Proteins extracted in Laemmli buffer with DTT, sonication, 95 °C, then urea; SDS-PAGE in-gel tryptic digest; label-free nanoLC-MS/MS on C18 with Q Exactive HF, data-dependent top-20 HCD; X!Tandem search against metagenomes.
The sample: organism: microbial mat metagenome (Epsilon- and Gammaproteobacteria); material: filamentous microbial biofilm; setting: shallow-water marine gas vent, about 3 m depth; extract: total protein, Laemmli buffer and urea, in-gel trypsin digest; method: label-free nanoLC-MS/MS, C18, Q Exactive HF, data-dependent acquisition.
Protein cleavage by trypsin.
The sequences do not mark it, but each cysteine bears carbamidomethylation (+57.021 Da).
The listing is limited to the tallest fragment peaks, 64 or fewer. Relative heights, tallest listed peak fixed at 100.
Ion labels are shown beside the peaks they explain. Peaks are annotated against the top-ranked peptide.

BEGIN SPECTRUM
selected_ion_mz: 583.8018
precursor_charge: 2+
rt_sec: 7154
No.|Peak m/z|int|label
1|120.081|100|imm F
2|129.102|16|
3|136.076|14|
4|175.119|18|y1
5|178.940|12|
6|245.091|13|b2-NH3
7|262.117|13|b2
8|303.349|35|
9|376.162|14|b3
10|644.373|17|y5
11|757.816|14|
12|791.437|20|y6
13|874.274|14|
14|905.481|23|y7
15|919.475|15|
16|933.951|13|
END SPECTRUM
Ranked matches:
  FNNFENILR [98%]
PTMs: none; Elemental formula: C53H79N15O15; Error: +0.9 ppm; Explained intensity: 62%; Backbone bonds with an ion: 4 of 8; Observed mass: 1165.589 Da